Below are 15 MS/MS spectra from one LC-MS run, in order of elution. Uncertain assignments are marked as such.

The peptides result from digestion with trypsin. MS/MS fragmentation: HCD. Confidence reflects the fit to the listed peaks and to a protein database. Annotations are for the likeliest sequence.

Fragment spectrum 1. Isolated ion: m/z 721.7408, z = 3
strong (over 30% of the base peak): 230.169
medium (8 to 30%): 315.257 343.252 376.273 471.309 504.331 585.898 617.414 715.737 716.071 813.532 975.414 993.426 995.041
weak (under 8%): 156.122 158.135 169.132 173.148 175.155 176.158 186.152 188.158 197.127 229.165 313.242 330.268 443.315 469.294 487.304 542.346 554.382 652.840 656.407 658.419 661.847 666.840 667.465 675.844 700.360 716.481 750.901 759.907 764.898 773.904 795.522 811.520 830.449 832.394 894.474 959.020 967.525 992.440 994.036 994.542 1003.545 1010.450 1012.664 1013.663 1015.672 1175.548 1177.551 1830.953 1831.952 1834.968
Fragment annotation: no ion series assigned
Ranked matches: unknown
Precursor neutral mass: 2162.201 Da

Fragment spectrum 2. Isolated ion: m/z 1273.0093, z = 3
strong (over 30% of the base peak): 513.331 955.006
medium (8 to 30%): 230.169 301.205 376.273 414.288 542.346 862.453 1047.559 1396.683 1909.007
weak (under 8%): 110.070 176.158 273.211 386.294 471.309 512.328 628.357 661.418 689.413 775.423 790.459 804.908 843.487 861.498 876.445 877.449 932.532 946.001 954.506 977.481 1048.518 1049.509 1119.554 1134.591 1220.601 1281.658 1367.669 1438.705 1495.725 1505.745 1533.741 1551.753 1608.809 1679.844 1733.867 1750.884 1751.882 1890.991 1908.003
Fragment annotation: 376.273 = y(1), 513.331 = y(2), 628.357 = y(3), 775.423 = y(4), 862.453 = y(5), 977.481 = y(6), 1048.518 = y(7), 1119.554 = y(8), 1220.601 = y(9), 1367.669 = y(10), 1438.705 = y(11), 1495.725 = y(12), 1608.809 = y(13), 804.908 = y(13)++, 1679.844 = y(14), 110.070 = immonium H, 230.169 = whole tag
Ranked matches:
- (tmt)-SM(ox)TDLLSAEDIK(tmt)K(tmt)AIGAFTAADSFDHK(tmt) isolated at M+2, probability 90%
Modifications: a TMT 6/10/11-plex tag on the N-terminus, oxidation on M2, a TMT 6/10/11-plex tag on K12, a TMT 6/10/11-plex tag on K13 and a TMT 6/10/11-plex tag on K27; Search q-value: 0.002; Precursor neutral mass: 3816.006 Da (M+2 peak); Order not shown by the fragments: S1-K13

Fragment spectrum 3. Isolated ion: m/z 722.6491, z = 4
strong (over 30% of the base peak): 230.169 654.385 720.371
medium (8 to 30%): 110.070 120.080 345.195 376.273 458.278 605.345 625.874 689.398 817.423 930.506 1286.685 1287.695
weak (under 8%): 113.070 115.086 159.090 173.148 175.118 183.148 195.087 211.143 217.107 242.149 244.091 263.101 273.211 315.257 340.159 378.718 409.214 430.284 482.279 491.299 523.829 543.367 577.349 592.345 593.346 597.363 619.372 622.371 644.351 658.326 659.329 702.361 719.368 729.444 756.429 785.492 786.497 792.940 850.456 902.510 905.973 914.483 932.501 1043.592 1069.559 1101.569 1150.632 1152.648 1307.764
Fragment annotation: 376.273 = y(1), 491.299 = y(2), 592.345 = y(3), 689.398 = y(4), 523.829 = y(5)++, 597.363 = y(6)++, 625.874 = y(7)++, 1307.764 = y(8), 654.385 = y(8)++, 482.279 = y(9)+++, 345.195 = b(1), 458.278 = b(2), 605.345 = b(3), 720.371 = b(4), 817.423 = b(5), 930.506 = b(6), 1043.592 = b(7), 914.483 = y(12)-NH3++, 702.361 = b(4)-H2O, 430.284 = a(2), 577.349 = a(3), 902.510 = a(6), 183.148 = internal PI-CO, 195.087 = internal HG, 211.143 = internal PI, 263.101 = internal FD, 619.372 = internal GGFK(tmt), 110.070 = immonium H, 120.080 = immonium F, 230.169 = whole tag
Ranked matches:
- (tmt)-DLFDPIIQ(deam)DRHGGFK(tmt)PTDK(tmt), probability 55%
- (tmt)-DLFDPIIQDRHGGFK(tmt)PTDK(tmt) isolated at M+1, probability 35%
Precursor neutral mass: 2886.567 Da

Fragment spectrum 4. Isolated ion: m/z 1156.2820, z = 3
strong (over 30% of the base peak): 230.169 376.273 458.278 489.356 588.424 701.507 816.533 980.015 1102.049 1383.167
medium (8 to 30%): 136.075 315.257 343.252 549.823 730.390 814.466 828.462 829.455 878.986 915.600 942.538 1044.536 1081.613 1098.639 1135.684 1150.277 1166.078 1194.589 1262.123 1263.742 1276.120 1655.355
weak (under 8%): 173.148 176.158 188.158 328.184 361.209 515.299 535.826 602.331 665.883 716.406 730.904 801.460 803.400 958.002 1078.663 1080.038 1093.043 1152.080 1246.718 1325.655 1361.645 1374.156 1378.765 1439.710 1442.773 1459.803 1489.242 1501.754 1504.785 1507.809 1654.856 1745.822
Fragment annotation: 376.273 = y(1), 489.356 = y(2), 588.424 = y(3), 701.507 = y(4), 816.533 = y(5), 915.600 = y(6), 1078.663 = y(7), 1135.684 = y(8), 1263.742 = y(9), 1378.765 = y(10), 1507.809 = y(11), 1504.785 = y(25)++, 343.252 = b(1), 458.278 = b(2), 515.299 = b(3), 602.331 = b(4), 730.390 = b(5), 829.455 = b(6), 942.538 = b(7), 1098.639 = b(8), 549.823 = b(8)++, 1459.803 = b(11), 828.462 = b(13)++, 878.986 = b(14)++, 980.015 = b(16)++, 1044.536 = b(17)++, 1102.049 = b(18)++, 1166.078 = b(19)++, 1194.589 = b(20)++, 1276.120 = b(21)++, 1325.655 = b(22)++, 1383.167 = b(23)++, 1439.710 = b(24)++, 1489.242 = b(25)++, 1246.718 = y(9)-NH3, 1081.613 = b(8)-NH3, 1442.773 = b(11)-NH3, 1093.043 = b(18)-H2O++, 1374.156 = b(23)-H2O++, 315.257 = a(1), 801.460 = a(6), 1150.277 = prec-NH3+++, 328.184 = internal VDL, 136.075 = immonium Y, 230.169 = whole tag
Ranked matches:
- (tmt)-IDGSQVIRPYTPVTSDEDQGYVDLVIK(tmt) isolated at M+1, probability 99%
Modifications: a TMT 6/10/11-plex tag on the N-terminus and a TMT 6/10/11-plex tag on K27; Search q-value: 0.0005; Precursor neutral mass: 3465.824 Da (M+1 peak); Order not shown by the fragments: P9-T11, P12-V13, S15-D16

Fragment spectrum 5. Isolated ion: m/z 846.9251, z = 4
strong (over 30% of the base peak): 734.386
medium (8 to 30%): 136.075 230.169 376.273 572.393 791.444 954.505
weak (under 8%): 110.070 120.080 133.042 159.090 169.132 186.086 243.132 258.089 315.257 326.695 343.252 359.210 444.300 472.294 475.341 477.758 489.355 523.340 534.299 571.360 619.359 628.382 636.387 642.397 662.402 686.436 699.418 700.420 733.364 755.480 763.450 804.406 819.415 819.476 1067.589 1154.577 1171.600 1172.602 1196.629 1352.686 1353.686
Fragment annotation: 376.273 = y(1), 475.341 = y(2), 572.393 = y(3), 686.436 = y(4), 1171.600 = y(8), 359.210 = b(1), 472.294 = b(2), 571.360 = b(3), 628.382 = b(4), 791.444 = b(5), 954.505 = b(6), 1067.589 = b(7), 1196.629 = b(8), 1154.577 = y(8)-NH3, 1352.686 = b(10)-H2O, 444.300 = a(2), 763.450 = a(5), 133.042 = immonium C(cam), 136.075 = immonium Y, 159.090 = immonium W, 230.169 = whole tag, 1172.602 = y(8) isotope, 1353.686 = b(10)-H2O isotope
Ranked matches:
- (tmt)-ELVGYYIESSVVGSGQWEPC(cam)NNNPVK(tmt) isolated at M+1, probability 98%
Modifications: a TMT 6/10/11-plex tag on the N-terminus, carbamidomethylation on C20 and a TMT 6/10/11-plex tag on K26; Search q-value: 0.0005; Precursor neutral mass: 3383.671 Da (M+1 peak); Order not shown by the fragments: S9-E18, P19-N22

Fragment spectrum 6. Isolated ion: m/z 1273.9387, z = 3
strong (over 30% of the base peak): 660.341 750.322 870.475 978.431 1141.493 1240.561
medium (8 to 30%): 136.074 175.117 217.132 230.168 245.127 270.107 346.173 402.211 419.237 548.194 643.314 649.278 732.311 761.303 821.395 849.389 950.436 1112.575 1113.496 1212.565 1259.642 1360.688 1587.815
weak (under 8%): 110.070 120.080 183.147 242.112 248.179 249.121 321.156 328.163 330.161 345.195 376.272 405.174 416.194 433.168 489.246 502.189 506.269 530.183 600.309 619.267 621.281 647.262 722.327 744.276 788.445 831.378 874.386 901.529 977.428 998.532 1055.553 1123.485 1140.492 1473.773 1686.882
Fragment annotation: 175.117 = y(1), 419.237 = y(3), 506.269 = y(4), 660.341 = y(6), 870.475 = y(8), 998.532 = y(9), 1055.553 = y(10), 1112.575 = y(11), 1259.642 = y(12), 1360.688 = y(13), 1473.773 = y(14), 1587.815 = y(15), 1686.882 = y(16), 345.195 = b(1), 402.211 = b(2), 489.246 = b(3), 649.278 = b(4), 750.322 = b(5), 849.389 = b(6), 978.431 = b(7), 1141.493 = b(8), 1240.561 = b(9), 245.127 = y(4)-NH3++, 643.314 = y(6)-NH3, 732.311 = b(5)-H2O, 831.378 = b(6)-H2O, 1123.485 = b(8)-H2O, 621.281 = a(4), 722.327 = a(5), 821.395 = a(6), 950.436 = a(7), 1113.496 = a(8), 1212.565 = a(9), 242.112 = internal PGS, 249.121 = internal FT, 270.107 = internal PGD, 328.163 = internal PFT-H2O, 330.161 = internal TVE, 346.173 = internal PFT, 433.168 = internal PGDY, 548.194 = internal PGDYD, 647.262 = internal PGDYDV, 120.080 = immonium F, 136.074 = immonium Y, 230.168 = whole tag
Ranked matches:
- (tmt)-DGSC(cam)TVEYVPFTPGDYDVNITFGGQPIPGSPFR isolated at M+1, probability 99%
Modifications: a TMT 6/10/11-plex tag on the N-terminus and carbamidomethylation on C4; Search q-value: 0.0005; Precursor neutral mass: 3818.794 Da (M+1 peak); Order not shown by the fragments: P10-D17, P26-I27, P28-G29, P31-F32

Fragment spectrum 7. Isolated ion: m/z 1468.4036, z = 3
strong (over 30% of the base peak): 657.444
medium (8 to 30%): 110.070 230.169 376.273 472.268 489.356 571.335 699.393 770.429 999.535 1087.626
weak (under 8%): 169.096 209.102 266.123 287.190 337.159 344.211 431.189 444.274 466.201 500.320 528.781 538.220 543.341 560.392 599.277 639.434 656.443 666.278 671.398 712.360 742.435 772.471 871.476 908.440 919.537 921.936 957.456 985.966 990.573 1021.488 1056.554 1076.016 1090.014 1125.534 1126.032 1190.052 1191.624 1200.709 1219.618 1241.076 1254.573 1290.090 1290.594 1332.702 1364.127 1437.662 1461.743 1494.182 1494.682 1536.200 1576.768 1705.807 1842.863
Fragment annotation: 376.273 = y(1), 489.356 = y(2), 560.392 = y(3), 657.444 = y(4), 772.471 = y(5), 919.537 = y(6), 990.573 = y(7), 1087.626 = y(8), 1200.709 = y(9), 287.190 = b(1), 344.211 = b(2), 472.268 = b(3), 571.335 = b(4), 699.393 = b(5), 770.429 = b(6), 871.476 = b(7), 999.535 = b(8), 1056.554 = b(9), 1219.618 = b(10), 1332.702 = b(11), 1461.743 = b(12), 1576.768 = b(13), 1705.807 = b(14), 1842.863 = b(15), 921.936 = b(15)++, 957.456 = b(16)++, 985.966 = b(17)++, 1021.488 = b(18)++, 1090.014 = b(19)++, 1125.534 = b(20)++, 1190.052 = b(21)++, 1254.573 = b(22)++, 1290.090 = b(23)++, 1494.182 = b(26)++, 639.434 = y(4)-H2O, 1536.200 = b(27)-NH3++, 444.274 = a(3), 543.341 = a(4), 671.398 = a(5), 742.435 = a(6), 1191.624 = a(10), 169.096 = internal PA, 209.102 = internal HA, 266.123 = internal HAG, 337.159 = internal HAGA, 431.189 = internal PAFD, 599.277 = internal PAFDPA, 110.070 = immonium H, 230.169 = whole tag, 1126.032 = b(20)++ isotope, 1290.594 = b(23)++ isotope, 1494.682 = b(26)++ isotope
Ranked matches:
- (tmt)-GGQVQATQGYLEDEHAGAHAEEAFFNTILPAFDPALK(tmt) isolated at M+2, probability 98%
Modifications: a TMT 6/10/11-plex tag on the N-terminus and a TMT 6/10/11-plex tag on K37; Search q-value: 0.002; Precursor neutral mass: 4402.189 Da (M+2 peak); Order not shown by the fragments: F24-N26, T27-I28

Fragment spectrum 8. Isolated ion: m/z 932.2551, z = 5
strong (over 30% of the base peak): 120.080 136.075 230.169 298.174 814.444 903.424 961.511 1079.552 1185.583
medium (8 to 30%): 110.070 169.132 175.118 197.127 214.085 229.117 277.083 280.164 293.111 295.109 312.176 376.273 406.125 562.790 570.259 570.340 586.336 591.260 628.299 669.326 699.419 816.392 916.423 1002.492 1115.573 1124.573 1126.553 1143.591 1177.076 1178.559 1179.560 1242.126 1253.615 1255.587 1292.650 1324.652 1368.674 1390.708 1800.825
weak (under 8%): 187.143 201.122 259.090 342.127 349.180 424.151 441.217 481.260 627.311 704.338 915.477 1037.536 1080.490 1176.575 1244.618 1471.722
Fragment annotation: 175.118 = y(1), 312.176 = y(2), 441.217 = y(3), 570.259 = y(4), 669.326 = y(5), 816.392 = y(6), 903.424 = y(7), 1002.492 = y(8), 1115.573 = y(9), 1244.618 = y(10), 1800.825 = y(15), 1079.552 = y(16)++, 1185.583 = y(18)++, 1242.126 = y(19)++, 1292.650 = y(20)++, 1390.708 = y(22)++, 586.336 = b(3), 699.419 = b(4), 814.444 = b(5), 961.511 = b(6), 1124.573 = b(7), 1253.615 = b(8), 1324.652 = b(9), 1471.722 = b(10), 1176.575 = y(18)-H2O++, 1177.076 = y(18)-NH3++, 169.132 = internal PV-CO, 197.127 = internal PV, 201.122 = internal VT, 229.117 = internal ID, 259.090 = internal EE, 277.083 = internal M(ox)E, 280.164 = internal PVT-H2O, 293.111 = internal YE, 295.109 = internal FM(ox), 298.174 = internal PVT, 406.125 = internal M(ox)EE, 424.151 = internal FM(ox)E, 570.340 = internal PDK(tmt), 110.070 = immonium H, 120.080 = immonium F, 136.075 = immonium Y, 230.169 = whole tag
Ranked matches:
- (tmt)-LNEIDFYEAFM(ox)EEPVTIPDK(tmt)PNSEEEIVSFVEEHR isolated at M+1, probability 95%
Modifications: a TMT 6/10/11-plex tag on the N-terminus, oxidation on M11 and a TMT 6/10/11-plex tag on K20; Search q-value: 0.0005; Precursor neutral mass: 4656.239 Da (M+1 peak); Order not shown by the fragments: L1-E3, M11-E13, P14-V15, P18-D19, P21-E25

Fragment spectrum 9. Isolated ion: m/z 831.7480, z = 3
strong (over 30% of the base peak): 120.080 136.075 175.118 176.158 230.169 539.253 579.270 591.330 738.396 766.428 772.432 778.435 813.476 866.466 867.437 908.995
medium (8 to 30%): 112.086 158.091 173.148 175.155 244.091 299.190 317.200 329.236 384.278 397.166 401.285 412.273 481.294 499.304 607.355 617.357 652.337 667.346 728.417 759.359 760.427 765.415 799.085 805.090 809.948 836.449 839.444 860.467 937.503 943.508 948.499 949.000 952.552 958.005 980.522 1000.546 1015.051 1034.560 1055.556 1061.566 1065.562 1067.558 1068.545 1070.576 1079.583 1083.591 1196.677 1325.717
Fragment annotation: 175.118 = y(1), 539.253 = y(4), 652.337 = y(5), 765.415 = y(6), 866.466 = y(7), 937.503 = y(8), 1068.545 = y(9), 329.236 = b(1), 591.330 = b(3), 738.396 = b(4), 867.437 = b(5), 980.522 = b(6), 1067.558 = b(7), 158.091 = y(1)-NH3, 839.444 = a(5), 112.086 = immonium R-NH3, 120.080 = immonium F, 136.075 = immonium Y, 230.169 = whole tag
Ranked matches:
- (tmt)-VFDFELSNEDMATLLSYNR, probability 90%
Modifications: a TMT 6/10/11-plex tag on the N-terminus; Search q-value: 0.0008; Precursor neutral mass: 2492.222 Da; Order not shown by the fragments: F2-D3, N8-D10, S16-N18

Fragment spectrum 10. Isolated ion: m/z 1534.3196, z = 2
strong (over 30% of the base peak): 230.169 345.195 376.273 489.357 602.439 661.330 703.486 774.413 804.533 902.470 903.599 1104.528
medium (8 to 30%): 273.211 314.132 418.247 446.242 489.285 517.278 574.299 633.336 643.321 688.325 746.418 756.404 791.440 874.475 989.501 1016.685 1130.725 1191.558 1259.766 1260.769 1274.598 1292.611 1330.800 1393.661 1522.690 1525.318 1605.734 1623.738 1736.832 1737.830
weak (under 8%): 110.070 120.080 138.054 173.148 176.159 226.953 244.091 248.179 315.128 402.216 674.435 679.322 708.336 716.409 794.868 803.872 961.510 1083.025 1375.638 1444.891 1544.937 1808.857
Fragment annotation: 376.273 = y(1), 489.357 = y(2), 602.439 = y(3), 703.486 = y(4), 804.533 = y(5), 903.599 = y(6), 1016.685 = y(7), 1130.725 = y(8), 1259.766 = y(9), 1330.800 = y(10), 1544.937 = y(12), 345.195 = b(1), 446.242 = b(2), 517.278 = b(3), 574.299 = b(4), 661.330 = b(5), 774.413 = b(6), 902.470 = b(7), 989.501 = b(8), 1104.528 = b(9), 1191.558 = b(10), 1292.611 = b(11), 1393.661 = b(12), 1522.690 = b(13), 1623.738 = b(14), 1736.832 = b(15), 643.321 = b(5)-H2O, 756.404 = b(6)-H2O, 1274.598 = b(11)-H2O, 1375.638 = b(12)-H2O, 1605.734 = b(14)-H2O, 418.247 = a(2), 489.285 = a(3), 633.336 = a(5), 746.418 = a(6), 874.475 = a(7), 961.510 = a(8), 244.091 = internal EN, 315.128 = internal AEN, 230.169 = whole tag, 1260.769 = y(9) isotope, 1737.830 = b(15) isotope
Ranked matches:
- (tmt)-DTAGSLQSDSTTETIAENIVTTILK(tmt) isolated at M+1, probability 99%
Modifications: a TMT 6/10/11-plex tag on the N-terminus and a TMT 6/10/11-plex tag on K25; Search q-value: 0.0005; Precursor neutral mass: 3066.625 Da (M+1 peak); Order not shown by the fragments: none

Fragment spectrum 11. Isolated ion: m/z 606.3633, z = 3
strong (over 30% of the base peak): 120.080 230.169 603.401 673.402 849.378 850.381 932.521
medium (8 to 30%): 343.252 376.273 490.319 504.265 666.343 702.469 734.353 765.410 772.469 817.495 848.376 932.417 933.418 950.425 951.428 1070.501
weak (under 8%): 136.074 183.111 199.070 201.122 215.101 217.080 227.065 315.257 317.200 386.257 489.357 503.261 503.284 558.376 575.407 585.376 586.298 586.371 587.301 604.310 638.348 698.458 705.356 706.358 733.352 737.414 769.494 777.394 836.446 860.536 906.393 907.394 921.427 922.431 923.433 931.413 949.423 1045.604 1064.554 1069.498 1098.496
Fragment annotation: 376.273 = y(1), 489.357 = y(2), 558.376 = y(3), 673.402 = y(4), 772.469 = y(5), 343.252 = b(1), 490.319 = b(2), 603.401 = b(3), 702.469 = b(4), 817.495 = b(5), 932.521 = b(6), 1045.604 = b(7), 315.257 = a(1), 575.407 = a(3), 183.111 = internal S(-h2o)L, 215.101 = internal VD, 120.080 = immonium F, 230.169 = whole tag
Ranked matches:
- (tmt)-LFLVDDLVDS(-h2o)LK(tmt), probability 85%
Modifications: a TMT 6/10/11-plex tag on the N-terminus, dehydration on S10 and a TMT 6/10/11-plex tag on K12; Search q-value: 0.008; Precursor neutral mass: 1816.068 Da; Order not shown by the fragments: none

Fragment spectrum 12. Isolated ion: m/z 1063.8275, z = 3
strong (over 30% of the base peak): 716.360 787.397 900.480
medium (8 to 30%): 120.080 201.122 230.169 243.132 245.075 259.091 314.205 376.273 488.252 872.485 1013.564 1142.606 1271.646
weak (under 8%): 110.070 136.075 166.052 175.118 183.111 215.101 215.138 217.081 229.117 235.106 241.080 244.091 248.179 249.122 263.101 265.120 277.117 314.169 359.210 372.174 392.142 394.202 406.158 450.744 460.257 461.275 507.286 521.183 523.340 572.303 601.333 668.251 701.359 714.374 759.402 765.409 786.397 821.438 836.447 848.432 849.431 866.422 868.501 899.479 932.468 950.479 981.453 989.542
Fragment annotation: 166.052 = y(1), 265.120 = y(2), 359.210 = b(1), 488.252 = b(2), 601.333 = b(3), 716.360 = b(4), 787.397 = b(5), 900.480 = b(6), 1013.564 = b(7), 1142.606 = b(8), 1271.646 = b(9), 201.122 = y(2)-CH4SO, 314.205 = y(3)-CH4SO, 461.275 = y(4)-CH4SO, 866.422 = y(7)-CH4SO, 981.453 = y(8)-CH4SO, 460.257 = a(2), 759.402 = a(5), 872.485 = a(6), 215.101 = internal VD, 215.138 = internal TI, 217.081 = internal DE-CO, 229.117 = internal LD, 235.106 = internal DF-CO, 241.080 = internal EE-H2O, 243.132 = internal EL, 245.075 = internal DE, 249.122 = internal FE-CO, 259.091 = internal EE, 263.101 = internal DF, 277.117 = internal FE, 372.174 = internal IEE, 392.142 = internal DFE, 406.158 = internal FEE, 521.183 = internal DFEE, 120.080 = immonium F, 230.169 = whole tag
Ranked matches:
- (tmt)-EELDAIIEEVDEDGSGTIDFEEFLVM(ox), probability 90%
Modifications: a TMT 6/10/11-plex tag on the N-terminus and oxidation on M26; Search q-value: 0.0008; Precursor neutral mass: 3188.461 Da; Termini: one end was not made by the enzyme; Order not shown by the fragments: V10-L24

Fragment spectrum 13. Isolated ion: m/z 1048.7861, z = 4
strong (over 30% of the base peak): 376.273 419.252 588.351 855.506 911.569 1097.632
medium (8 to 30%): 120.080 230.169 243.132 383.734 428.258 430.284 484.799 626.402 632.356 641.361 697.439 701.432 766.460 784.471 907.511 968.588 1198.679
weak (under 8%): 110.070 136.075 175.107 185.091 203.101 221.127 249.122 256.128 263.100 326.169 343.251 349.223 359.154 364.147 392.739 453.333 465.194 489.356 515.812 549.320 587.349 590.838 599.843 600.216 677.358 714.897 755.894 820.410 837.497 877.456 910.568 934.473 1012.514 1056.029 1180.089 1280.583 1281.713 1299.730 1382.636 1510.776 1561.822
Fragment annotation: 376.273 = y(1), 588.351 = y(3), 701.432 = y(4), 911.569 = y(6), 1510.776 = y(12), 755.894 = y(12)++, 820.410 = y(13)++, 934.473 = y(15)++, 1012.514 = y(17)++, 1056.029 = y(18)++, 1180.089 = y(20)++, 343.251 = b(1), 430.284 = b(2), 626.402 = b(4), 697.439 = b(5), 784.471 = b(6), 855.506 = b(7), 968.588 = b(8), 1097.632 = b(9), 1198.679 = b(10), 1299.730 = b(11), 1561.822 = b(13), 515.812 = y(7)-H2O++, 766.460 = b(6)-H2O, 837.497 = b(7)-H2O, 1281.713 = b(11)-H2O, 175.107 = internal TT-CO, 185.091 = internal SP, 203.101 = internal TT, 221.127 = internal TF-CO, 243.132 = internal LE, 249.122 = internal TF, 263.100 = internal FD, 326.169 = internal IPD, 359.154 = internal SGVD, 364.147 = internal TFD, 465.194 = internal TTFD, 110.070 = immonium H, 120.080 = immonium F, 230.169 = whole tag
Ranked matches:
- (tmt)-ISPVASALETTFDVTATFSGVDLEGGTC(cam)SHPLIPDK(tmt) isolated at M+1, probability 99%
Modifications: a TMT 6/10/11-plex tag on the N-terminus, carbamidomethylation on C28 and a TMT 6/10/11-plex tag on K36; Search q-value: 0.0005; Precursor neutral mass: 4191.115 Da (M+1 peak); Order not shown by the fragments: P3-V4, F12-D13, V14-A16, T17-F18, G20-V21, D22-L23, G25-H30, P31-L32, P34-D35

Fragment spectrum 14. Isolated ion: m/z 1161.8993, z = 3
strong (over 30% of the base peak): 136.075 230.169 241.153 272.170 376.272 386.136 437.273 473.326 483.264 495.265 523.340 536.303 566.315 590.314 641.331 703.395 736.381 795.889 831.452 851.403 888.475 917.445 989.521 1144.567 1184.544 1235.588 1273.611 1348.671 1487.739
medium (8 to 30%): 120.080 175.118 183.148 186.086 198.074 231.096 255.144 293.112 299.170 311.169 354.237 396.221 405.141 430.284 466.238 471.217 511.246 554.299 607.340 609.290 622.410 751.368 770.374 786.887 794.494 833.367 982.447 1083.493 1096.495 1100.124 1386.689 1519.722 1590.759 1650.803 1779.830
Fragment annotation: 175.118 = y(1), 272.170 = y(2), 483.264 = y(4), 554.299 = y(5), 641.331 = y(6), 770.374 = y(7), 917.445 = y(8), 1144.567 = y(10), 1273.611 = y(11), 1386.689 = y(12), 1487.739 = y(13), 1650.803 = y(14), 1779.830 = y(15), 590.314 = b(3), 703.395 = b(4), 831.452 = b(5), 888.475 = b(6), 989.521 = b(7), 1235.588 = b(9), 1348.671 = b(10), 1519.722 = b(12), 1590.759 = b(13), 255.144 = y(2)-NH3, 466.238 = y(4)-NH3, 186.086 = internal QG, 293.112 = internal EY, 299.170 = internal LQG, 405.141 = internal GTMD, 120.080 = immonium F, 136.075 = immonium Y, 230.169 = whole tag
Ranked matches:
- (tmt)-MTQLQGTMDLGNAIEYTIENIFESAPNPR isolated at M+1, probability 99%
Modifications: a TMT 6/10/11-plex tag on the N-terminus; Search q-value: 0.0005; Precursor neutral mass: 3482.676 Da (M+1 peak); Order not shown by the fragments: M1-Q3, M8-D9, G11-N12, N20-I21, P26-N27

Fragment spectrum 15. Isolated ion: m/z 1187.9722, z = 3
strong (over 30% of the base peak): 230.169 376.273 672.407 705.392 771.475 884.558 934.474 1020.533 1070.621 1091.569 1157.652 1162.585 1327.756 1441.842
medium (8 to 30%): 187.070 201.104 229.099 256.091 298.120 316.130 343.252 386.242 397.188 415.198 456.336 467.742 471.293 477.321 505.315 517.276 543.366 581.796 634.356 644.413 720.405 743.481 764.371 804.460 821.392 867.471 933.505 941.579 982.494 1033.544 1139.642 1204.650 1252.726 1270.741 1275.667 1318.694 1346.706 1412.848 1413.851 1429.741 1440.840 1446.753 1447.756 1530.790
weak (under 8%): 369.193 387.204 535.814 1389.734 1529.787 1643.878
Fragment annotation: 376.273 = y(1), 505.315 = y(2), 634.356 = y(3), 705.392 = y(4), 804.460 = y(5), 933.505 = y(6), 1020.533 = y(7), 1091.569 = y(8), 1204.650 = y(9), 1318.694 = y(10), 1389.734 = y(11), 1446.753 = y(12), 343.252 = b(1), 456.336 = b(2), 543.366 = b(3), 672.407 = b(4), 771.475 = b(5), 884.558 = b(6), 941.579 = b(7), 1070.621 = b(8), 1157.652 = b(9), 1270.741 = b(10), 1327.756 = b(11), 1440.840 = b(12), 1139.642 = b(9)-H2O, 1252.726 = b(10)-H2O, 644.413 = a(4), 743.481 = a(5), 1412.848 = a(12), 187.070 = internal GE, 415.198 = internal GIPM(ox), 230.169 = whole tag, 1413.851 = a(12) isotope, 1441.842 = b(12) isotope, 1447.756 = y(12) isotope
Ranked matches:
- (tmt)-LISEVIGESLGIPM(ox)SVLMGANIASEVAEEK(tmt) isolated at M+1, probability 45%
- (tmt)-LISEVIGESLGIPMSVLM(ox)GANIASEVAEEK(tmt) isolated at M+1, probability 40%
- (tmt)-LISEVIGESLGIP(ox)MSVLMGANIASEVAEEK(tmt) isolated at M+1, probability 15%
Precursor neutral mass: 3560.895 Da (M+1 peak)